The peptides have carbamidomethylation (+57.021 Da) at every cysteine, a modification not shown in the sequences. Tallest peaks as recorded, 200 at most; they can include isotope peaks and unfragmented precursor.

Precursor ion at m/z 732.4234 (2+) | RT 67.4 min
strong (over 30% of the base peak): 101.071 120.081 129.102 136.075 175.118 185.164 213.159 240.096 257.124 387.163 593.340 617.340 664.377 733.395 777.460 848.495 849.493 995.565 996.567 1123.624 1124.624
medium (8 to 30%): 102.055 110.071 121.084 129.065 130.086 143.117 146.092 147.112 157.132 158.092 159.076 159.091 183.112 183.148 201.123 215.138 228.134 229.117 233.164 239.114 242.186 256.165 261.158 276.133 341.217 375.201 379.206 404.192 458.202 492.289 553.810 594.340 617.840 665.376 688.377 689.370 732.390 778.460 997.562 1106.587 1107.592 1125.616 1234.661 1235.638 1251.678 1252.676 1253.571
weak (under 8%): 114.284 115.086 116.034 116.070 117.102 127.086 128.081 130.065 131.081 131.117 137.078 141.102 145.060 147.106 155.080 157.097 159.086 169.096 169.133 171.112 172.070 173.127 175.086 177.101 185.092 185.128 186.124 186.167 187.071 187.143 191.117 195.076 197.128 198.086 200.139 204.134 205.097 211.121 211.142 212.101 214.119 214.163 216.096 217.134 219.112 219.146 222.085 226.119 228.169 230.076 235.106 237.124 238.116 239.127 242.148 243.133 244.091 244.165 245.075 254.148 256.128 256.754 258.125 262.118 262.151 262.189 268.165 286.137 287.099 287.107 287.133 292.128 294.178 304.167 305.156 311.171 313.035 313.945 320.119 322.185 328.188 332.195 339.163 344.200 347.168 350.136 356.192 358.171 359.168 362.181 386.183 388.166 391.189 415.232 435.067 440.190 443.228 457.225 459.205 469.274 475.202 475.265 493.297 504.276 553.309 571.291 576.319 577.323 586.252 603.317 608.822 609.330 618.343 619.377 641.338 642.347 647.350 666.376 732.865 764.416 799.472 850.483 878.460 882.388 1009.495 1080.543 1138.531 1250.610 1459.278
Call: IVQQFALATLGFR, secure, 99%
PTMs: none; Elemental formula: C69H110N18O17; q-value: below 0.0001; Measured neutral mass: 1462.832 Da; Residues the ladder does not order: I1-V2
Peak identities: 175.118 (y(1)), 322.185 (y(2)), 379.206 (y(3)), 492.289 (y(4)), 593.340 (y(5)), 664.377 (y(6)), 777.460 (y(7)), 848.495 (y(8)), 995.565 (y(9)), 1123.624 (y(10)), 1251.678 (y(11)), 213.159 (b(2)), 341.217 (b(3)), 469.274 (b(4)), 158.092 (y(1)-NH3), 305.156 (y(2)-NH3), 362.181 (y(3)-NH3), 475.265 (y(4)-NH3), 576.319 (y(5)-NH3), 647.350 (y(6)-NH3), 1106.587 (y(10)-NH3), 553.309 (y(10)-H2O 2+), 1234.661 (y(11)-NH3), 617.340 (y(11)-H2O 2+), 185.164 (a(2)), 143.117 (internal LG-CO), 157.132 (internal AL-CO), 171.112 (internal LG), 177.101 (internal GF-CO), 185.128 (internal AL), 187.143 (internal TL-CO), 191.117 (internal FA-CO), 197.128 (internal TL-H2O), 200.139 (internal VQ-CO), 205.097 (internal GF), 215.138 (internal TL), 219.112 (internal FA), 228.134 (internal VQ), 256.165 (internal ALA), 257.124 (internal QQ), 276.133 (internal QF), 332.195 (internal FAL), 347.168 (internal QFA), 356.192 (internal VQQ), 404.192 (internal QQF), 101.071 (Imm-Q), 120.081 (Imm-F), 121.084 (Imm-F 13C), 186.167 (a(2) 13C), 214.163 (b(2) 13C), 258.125 (internal QQ 13C), 493.297 (y(4) 13C), 594.340 (y(5) 13C), 617.840 (y(11)-H2O 2+ 13C), 618.343 (y(11)-H2O 2+ 13C2), 665.376 (y(6) 13C), 666.376 (y(6) 13C2), 778.460 (y(7) 13C), 849.493 (y(8) 13C), 996.567 (y(9) 13C), 997.562 (y(9) 13C2), 1107.592 (y(10)-NH3 13C), 1124.624 (y(10) 13C), 1252.676 (y(11) 13C)

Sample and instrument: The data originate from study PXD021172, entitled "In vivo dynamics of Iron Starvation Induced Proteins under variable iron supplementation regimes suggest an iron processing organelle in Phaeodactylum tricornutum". The specimen is from Phaeodactylum tricornutum. Conditions of this sample: material: cells. Peptides were generated by digestion with trypsin. Mass spectrometer used: Q Exactive Plus.